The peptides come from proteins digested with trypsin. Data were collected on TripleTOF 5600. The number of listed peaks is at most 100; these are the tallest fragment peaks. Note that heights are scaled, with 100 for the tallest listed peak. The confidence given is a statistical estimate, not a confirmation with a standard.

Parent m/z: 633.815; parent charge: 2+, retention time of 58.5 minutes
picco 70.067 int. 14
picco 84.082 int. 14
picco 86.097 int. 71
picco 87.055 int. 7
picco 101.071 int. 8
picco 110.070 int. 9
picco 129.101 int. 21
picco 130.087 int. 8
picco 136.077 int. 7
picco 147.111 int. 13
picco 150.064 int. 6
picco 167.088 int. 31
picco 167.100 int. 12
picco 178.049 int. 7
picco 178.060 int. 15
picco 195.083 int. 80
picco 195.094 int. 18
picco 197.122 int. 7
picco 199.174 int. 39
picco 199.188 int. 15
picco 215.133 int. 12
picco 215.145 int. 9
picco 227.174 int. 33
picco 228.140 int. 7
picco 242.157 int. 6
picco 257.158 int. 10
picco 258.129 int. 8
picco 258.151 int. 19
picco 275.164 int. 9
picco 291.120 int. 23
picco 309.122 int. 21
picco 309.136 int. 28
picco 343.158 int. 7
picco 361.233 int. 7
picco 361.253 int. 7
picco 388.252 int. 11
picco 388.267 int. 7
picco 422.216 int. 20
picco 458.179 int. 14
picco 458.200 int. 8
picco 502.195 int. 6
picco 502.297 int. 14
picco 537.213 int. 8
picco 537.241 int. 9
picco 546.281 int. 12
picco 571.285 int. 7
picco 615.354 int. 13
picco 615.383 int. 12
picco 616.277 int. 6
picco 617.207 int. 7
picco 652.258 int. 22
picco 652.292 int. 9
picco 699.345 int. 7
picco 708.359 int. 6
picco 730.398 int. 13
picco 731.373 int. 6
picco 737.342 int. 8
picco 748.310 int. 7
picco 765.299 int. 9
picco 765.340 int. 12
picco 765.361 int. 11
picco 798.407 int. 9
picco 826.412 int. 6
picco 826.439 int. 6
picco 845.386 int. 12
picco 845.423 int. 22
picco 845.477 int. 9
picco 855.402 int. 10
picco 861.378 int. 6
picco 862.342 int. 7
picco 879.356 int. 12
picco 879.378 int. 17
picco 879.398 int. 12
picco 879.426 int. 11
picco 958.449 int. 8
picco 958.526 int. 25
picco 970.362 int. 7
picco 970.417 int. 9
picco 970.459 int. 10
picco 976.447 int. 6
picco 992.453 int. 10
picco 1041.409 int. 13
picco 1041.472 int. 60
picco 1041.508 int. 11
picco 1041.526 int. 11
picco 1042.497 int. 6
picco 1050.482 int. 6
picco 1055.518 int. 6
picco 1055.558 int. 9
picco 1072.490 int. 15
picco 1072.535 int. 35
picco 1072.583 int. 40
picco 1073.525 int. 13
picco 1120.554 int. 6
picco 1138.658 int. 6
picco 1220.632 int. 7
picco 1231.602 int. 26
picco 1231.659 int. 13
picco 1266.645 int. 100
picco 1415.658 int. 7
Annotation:
| m/z | ion |
|---|---|
| 147.111 | y(1) +K |
| 275.164 | y(2) +Q |
| 388.252 | y(3) +L |
| 502.297 | y(4) +N |
| 615.383 | y(5) +I |
| 730.398 | y(6) +D |
| 845.423 | y(7) +D |
| 958.526 | y(8) +L |
| 1072.583 | y(9) +N |
| 195.083 | b(2) +GH |
| 309.136 | b(3) +N |
| 422.216 | b(4) +L |
| 537.241 | b(5) +D |
| 652.258 | b(6) +D |
| 765.361 | b(7) +I |
| 879.398 | b(8) +N |
| 992.453 | b(9) +L |
| 1120.554 | b(10) +Q |
| 129.101 | y(1)-18 |
| 130.087 | y(1)-17 |
| 257.158 | y(2)-18 |
| 258.151 | y(2)-17 |
| 1055.518 | y(9)-17 |
| 291.120 | b(3)-18 |
| 748.310 | b(7)-17 |
| 861.378 | b(8)-18 |
| 862.342 | b(8)-17 |
| 167.088 | a(2) |
| 1266.645 | precursor |
| 343.158 | int NLD |
| 84.082 | imm(K-17) |
| 86.097 | imm(L/I) |
| 87.055 | imm(N) |
| 101.071 | imm(Q) |
| 110.070 | imm(H) |
Candidate sequences:
- GHNLDDINLQK (confident)
Elemental formula: C53H87N17O19
Share of listed intensity explained: 48%
Bonds covered: 9 of 10
Protein: Dehydratase, small subunit (Lreu_1745, A5VMB0)
Position in protein: 57-67
Species: Limosilactobacillus reuteri
Neutral mass: 1265.615 Da
Order taken from the database: G1-H2